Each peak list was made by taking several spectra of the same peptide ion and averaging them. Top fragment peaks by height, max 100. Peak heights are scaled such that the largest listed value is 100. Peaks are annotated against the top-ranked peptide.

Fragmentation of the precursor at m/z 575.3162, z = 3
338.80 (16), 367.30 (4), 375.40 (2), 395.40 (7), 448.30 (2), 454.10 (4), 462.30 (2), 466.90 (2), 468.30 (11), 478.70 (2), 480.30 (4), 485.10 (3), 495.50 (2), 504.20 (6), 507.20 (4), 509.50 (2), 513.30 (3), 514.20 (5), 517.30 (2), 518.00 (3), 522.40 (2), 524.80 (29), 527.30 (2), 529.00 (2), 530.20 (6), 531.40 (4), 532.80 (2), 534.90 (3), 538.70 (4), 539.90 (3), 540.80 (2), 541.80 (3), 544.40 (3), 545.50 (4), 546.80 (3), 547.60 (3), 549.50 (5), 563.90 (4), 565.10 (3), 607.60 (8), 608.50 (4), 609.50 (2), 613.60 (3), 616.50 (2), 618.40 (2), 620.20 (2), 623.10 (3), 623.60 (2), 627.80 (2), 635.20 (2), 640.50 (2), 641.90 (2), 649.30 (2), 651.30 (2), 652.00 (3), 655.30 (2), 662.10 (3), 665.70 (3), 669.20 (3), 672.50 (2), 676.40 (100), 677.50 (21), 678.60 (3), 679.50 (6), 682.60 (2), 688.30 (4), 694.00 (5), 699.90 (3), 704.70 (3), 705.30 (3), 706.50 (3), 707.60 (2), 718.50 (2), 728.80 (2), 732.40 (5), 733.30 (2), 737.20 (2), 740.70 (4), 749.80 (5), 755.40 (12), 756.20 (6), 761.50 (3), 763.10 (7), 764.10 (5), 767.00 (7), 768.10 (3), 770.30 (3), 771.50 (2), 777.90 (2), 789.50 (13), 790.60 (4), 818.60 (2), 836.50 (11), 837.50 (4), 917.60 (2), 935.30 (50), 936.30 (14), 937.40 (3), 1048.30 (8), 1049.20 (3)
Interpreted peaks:
676.40,y6+
935.30,b8+
524.80,b9++
677.50,y6+ isotope
338.80,y6++
936.30,b8+ isotope
789.50,y7+ or b14++
468.30,b8++
836.50,b7+
1048.30,b9+
480.30,y4+
837.50,b7+ isotope
507.20,b4+
1049.20,b9+ isotope
Match: IFVM(+15.99)AEEVLPVLGYK
Match confidence: confident, 99%
Formula: C82H130N16O22S | Calculated mass: 1722.9266 Da | Explained intensity: 51% | Bonds covered: 5 of 14 | Stretches of unproven order: I1-M4, A5-E7, P10-V11, L12-K15

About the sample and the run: Source species: Schizosaccharomyces pombe. Fragmented using CID. Expect fragment mass errors of up to 0.5 m/z.